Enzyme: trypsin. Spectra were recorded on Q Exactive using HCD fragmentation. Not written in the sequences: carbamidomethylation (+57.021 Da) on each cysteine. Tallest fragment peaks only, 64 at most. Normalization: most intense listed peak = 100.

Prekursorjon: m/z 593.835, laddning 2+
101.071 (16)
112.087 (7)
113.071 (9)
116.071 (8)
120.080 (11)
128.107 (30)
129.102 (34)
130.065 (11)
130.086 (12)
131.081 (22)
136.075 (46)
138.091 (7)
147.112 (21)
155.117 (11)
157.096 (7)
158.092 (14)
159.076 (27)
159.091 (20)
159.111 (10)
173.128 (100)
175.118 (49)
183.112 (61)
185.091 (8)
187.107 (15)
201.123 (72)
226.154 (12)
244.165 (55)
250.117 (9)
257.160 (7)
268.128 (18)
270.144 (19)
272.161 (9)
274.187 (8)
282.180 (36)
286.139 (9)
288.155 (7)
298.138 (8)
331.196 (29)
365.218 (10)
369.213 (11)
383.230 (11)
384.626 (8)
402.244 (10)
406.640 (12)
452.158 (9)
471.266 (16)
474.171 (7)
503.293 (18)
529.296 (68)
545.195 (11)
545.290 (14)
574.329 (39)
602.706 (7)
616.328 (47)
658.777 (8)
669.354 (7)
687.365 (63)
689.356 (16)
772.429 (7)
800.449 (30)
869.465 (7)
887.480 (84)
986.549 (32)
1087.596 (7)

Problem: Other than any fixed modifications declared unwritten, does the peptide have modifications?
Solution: No modifications to list.

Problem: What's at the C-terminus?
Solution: The residue is lysine (K).

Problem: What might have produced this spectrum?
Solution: LSVSVTQLDPK (99%)

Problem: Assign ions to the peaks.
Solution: a2 = 173.128, y8 = 887.480, b2 = 201.123, b2-H2O = 183.112, y2 = 244.165, b3-H2O = 282.180, y1-H2O = 129.102, y9 = 986.549, y7 = 800.449, y1 = 147.112, int. SVT-H2O = 270.144, Q immonium = 101.071, y1-NH3 = 130.086, y2-H2O = 226.154, b4-H2O = 369.213, y8-H2O = 869.465, int. SVT = 288.155

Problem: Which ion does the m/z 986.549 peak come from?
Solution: The annotation at m/z 986.549 is y9, which stands for the last 9 residues (VSVTQLDPK), charge 1+.

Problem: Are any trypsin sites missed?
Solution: Missed cleavages: none.

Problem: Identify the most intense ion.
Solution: The signal at m/z 173.128 is annotated a2: the first 2 residues (LS), charge 1+, minus CO.

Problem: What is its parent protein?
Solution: Actin-binding protein WASF1 (WASF1, Q92558, Homo sapiens), residues 76 to 86.